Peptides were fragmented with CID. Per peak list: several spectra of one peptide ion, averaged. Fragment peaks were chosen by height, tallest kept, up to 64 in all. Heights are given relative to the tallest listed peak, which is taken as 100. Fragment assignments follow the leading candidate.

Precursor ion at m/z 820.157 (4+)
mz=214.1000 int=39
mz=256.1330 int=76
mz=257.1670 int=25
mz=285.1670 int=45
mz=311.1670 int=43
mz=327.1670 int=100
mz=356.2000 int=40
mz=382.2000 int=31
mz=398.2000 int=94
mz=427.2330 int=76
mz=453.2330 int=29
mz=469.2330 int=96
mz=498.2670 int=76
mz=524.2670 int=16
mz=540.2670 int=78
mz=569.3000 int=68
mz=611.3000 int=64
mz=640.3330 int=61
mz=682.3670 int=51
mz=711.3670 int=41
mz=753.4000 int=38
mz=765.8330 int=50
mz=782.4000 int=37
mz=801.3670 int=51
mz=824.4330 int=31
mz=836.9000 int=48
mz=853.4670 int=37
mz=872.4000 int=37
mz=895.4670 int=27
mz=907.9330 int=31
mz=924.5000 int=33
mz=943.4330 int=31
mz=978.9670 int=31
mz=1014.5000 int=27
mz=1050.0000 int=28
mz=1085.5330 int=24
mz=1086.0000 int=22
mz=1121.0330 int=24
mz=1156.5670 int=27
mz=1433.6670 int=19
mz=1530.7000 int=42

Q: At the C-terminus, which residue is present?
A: That is lysine (K).

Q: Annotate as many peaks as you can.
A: [(1433.6670, "y14"), (1530.7000, "y15"), (765.8330, "y15^2"), (801.3670, "y16^2"), (836.9000, "y17^2"), (872.4000, "y18^2"), (907.9330, "y19^2"), (943.4330, "y20^2"), (978.9670, "y21^2"), (1014.5000, "y22^2"), (1050.0000, "y23^2"), (1085.5330, "y24^2"), (1121.0330, "y25^2"), (1156.5670, "y26^2"), (256.1330, "b3"), (327.1670, "b4"), (398.2000, "b5"), (469.2330, "b6"), (540.2670, "b7"), (611.3000, "b8"), (682.3670, "b9"), (753.4000, "b10"), (824.4330, "b11"), (895.4670, "b12"), (311.1670, "int. AAAP")]

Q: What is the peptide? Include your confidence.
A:
1) [Acetyl]-AAAAAAAAAAAAAAAAAAAAAAAAPSGGGGGEEERLEEK (99%)

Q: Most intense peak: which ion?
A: The ion observed at m/z 327.1670 is b4. It represents the first 4 residues (AAAA), charge 1+.

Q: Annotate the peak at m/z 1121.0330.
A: m/z 1121.0330 is identified as y25^2, representing the last 25 residues (AAAAAAAAAAPSGGGGGEEERLEEK), charge 2+.